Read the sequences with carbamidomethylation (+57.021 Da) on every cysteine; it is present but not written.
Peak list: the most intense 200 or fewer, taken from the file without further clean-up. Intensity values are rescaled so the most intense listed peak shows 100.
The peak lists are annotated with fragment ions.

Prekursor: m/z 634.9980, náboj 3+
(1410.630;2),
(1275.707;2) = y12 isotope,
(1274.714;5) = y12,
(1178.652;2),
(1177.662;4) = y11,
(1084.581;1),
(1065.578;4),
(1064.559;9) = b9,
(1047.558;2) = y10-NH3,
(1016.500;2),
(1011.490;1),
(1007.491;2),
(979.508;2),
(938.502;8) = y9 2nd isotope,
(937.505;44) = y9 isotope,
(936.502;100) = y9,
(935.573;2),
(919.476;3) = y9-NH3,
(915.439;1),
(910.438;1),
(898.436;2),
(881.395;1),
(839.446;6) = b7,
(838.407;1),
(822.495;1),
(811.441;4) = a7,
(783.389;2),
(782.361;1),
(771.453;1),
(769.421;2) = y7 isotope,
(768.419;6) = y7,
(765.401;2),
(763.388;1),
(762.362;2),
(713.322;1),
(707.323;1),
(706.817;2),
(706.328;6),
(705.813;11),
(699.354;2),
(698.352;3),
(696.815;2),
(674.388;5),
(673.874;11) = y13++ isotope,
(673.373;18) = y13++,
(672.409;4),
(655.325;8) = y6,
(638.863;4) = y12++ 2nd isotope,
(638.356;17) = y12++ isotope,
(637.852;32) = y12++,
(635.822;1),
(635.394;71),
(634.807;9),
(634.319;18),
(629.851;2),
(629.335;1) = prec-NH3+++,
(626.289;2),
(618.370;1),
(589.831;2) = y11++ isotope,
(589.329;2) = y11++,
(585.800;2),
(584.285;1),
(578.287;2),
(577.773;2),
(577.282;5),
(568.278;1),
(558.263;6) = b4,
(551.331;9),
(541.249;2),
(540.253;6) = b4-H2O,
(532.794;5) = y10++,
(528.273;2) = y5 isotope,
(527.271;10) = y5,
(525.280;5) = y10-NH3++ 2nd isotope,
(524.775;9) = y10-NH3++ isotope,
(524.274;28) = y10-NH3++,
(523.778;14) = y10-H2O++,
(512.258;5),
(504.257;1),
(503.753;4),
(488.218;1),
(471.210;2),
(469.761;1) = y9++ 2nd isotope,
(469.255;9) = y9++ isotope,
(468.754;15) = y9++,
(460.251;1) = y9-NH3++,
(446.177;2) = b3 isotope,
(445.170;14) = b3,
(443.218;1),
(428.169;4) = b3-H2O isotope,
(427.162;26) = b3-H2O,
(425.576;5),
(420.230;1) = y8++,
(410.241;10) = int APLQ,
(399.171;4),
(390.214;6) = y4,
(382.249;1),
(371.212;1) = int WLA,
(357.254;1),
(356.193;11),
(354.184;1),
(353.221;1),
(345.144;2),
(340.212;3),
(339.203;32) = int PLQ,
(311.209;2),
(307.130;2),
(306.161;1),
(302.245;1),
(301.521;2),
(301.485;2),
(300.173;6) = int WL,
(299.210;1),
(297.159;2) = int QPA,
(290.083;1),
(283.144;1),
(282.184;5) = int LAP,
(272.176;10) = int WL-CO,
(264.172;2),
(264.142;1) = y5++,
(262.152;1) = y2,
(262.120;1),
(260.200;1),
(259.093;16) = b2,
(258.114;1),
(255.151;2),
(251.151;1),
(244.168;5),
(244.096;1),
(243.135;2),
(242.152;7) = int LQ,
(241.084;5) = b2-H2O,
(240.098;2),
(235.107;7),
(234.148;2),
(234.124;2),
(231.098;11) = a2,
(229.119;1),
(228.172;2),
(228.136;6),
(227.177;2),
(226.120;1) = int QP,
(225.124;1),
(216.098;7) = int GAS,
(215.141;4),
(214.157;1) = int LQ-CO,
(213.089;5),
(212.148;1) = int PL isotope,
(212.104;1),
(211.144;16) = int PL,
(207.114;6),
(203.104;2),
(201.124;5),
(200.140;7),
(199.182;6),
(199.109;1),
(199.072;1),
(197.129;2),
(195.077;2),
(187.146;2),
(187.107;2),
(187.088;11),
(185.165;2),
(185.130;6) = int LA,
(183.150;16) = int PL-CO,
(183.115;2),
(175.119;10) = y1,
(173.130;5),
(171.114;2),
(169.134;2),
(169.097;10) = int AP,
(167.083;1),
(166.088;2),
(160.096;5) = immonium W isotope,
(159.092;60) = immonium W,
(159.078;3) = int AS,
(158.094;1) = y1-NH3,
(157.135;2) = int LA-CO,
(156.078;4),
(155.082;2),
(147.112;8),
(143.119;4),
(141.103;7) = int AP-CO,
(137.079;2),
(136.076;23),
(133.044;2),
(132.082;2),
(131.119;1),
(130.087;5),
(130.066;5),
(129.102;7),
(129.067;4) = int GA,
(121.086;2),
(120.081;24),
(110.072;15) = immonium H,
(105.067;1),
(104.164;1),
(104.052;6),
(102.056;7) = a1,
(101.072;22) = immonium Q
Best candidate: EEWLAPLQPALQHGASR [very strong]
Mods: none | Chemical formula: C85H131N25O25 | Monoisotopic mass: 1901.9748 Da | Precursor mass error: -1.4 ppm | Matched intensity: 61% | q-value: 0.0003

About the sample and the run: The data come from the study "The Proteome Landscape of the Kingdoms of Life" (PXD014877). Recorded for this sample: organism: Gallus gallus; fraction: high-pH fraction 7. Proteolysis: trypsin. MS2 spectra: HCD, acquired on Q Exactive.